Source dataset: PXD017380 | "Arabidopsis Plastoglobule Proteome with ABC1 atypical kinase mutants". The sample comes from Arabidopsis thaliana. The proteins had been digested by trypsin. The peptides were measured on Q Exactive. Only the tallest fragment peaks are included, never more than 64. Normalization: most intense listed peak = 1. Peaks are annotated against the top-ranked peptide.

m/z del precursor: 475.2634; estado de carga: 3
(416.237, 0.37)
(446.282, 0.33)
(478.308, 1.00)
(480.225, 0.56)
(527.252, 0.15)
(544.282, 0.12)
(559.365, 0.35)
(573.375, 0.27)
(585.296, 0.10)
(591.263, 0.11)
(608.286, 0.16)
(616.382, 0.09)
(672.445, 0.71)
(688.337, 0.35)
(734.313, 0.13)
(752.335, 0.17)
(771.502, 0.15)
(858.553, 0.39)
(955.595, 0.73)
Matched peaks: y4 (480.225); y5 +Q (608.286); y7 +GS (752.335); b4 (446.282); b5 +I (559.365); b6 +L (672.445); y5-NH3 (591.263); y7-CH4SO (688.337); y7-H2O (734.313)
Proposed sequence: GFKLILGSQSM(ox)AR
Est. probability: 90%
Lower-ranked matches: none
Modifications: oxidation on M11 | Monoisotopic mass: 1422.7653 Da | Precursor error: +2.1 ppm | Explained intensity: 46% | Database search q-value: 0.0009 | Observed mass: 1422.768 Da